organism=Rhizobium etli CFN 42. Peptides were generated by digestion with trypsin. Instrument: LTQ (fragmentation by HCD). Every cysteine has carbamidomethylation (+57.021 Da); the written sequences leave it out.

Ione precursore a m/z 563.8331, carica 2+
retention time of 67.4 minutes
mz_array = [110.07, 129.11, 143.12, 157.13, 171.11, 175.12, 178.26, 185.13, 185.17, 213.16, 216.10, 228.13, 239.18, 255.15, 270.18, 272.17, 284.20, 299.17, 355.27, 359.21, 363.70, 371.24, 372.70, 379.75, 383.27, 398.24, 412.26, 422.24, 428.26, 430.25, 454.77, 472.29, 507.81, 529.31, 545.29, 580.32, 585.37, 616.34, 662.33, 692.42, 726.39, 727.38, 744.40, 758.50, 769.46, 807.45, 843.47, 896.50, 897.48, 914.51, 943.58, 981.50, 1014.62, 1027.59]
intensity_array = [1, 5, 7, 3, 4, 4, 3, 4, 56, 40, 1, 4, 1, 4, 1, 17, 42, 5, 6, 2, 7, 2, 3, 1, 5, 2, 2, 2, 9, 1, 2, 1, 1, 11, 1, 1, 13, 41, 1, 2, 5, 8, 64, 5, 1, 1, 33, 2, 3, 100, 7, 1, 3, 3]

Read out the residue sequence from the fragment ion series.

For precursor m/z 563.8331 and charge 2+: neutral mass 1125.652 Da.

y ladder from the C-terminus, baseline water + proton = 19.018:
y1 175.12: +156.10 = R
y2 272.17: +97.05 = P
y3 371.24: +99.07 = V
y4 428.26: +57.02 = G
y5 529.31: +101.05 = T
y6 616.34: +87.03 = S
y7 744.40: +128.06 = Q
y8 843.47: +99.07 = V
y9 914.51: +71.04 = A
y10 1027.59: +113.08 = L/I
Delta (MH+ - last y): 99.07 = V

The b series is read from the N-terminus and starts from a proton (1.007):
b2 213.16: +212.15 = possibly L/I + V
b3 284.20: +71.04 = A
b4 383.27: +99.07 = V

Matched to VIAVQSTGVPR, 1125.651 Da calc. The steps do not tell L from I, so the letters chosen there are not shown by the ladders.

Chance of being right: 0.99
Annotation:
143.12 → int. AV-CO
157.13 → int. IA-CO
171.11 → int. AV
175.12 → y1
185.13 → int. IA
185.17 → a2
213.16 → b2
216.10 → int. QS
228.13 → int. VQ
255.15 → y2-NH3
272.17 → y2
284.20 → b3
299.17 → int. AVQ
355.27 → a4
363.70 → y7-H2O++
371.24 → y3
372.70 → y7++
383.27 → b4
412.26 → int. IAVQ
422.24 → y8++
428.26 → y4
529.31 → y5
616.34 → y6
726.39 → y7-H2O
727.38 → y7-NH3
744.40 → y7
843.47 → y8
896.50 → y9-H2O
897.48 → y9-NH3
914.51 → y9
1027.59 → y10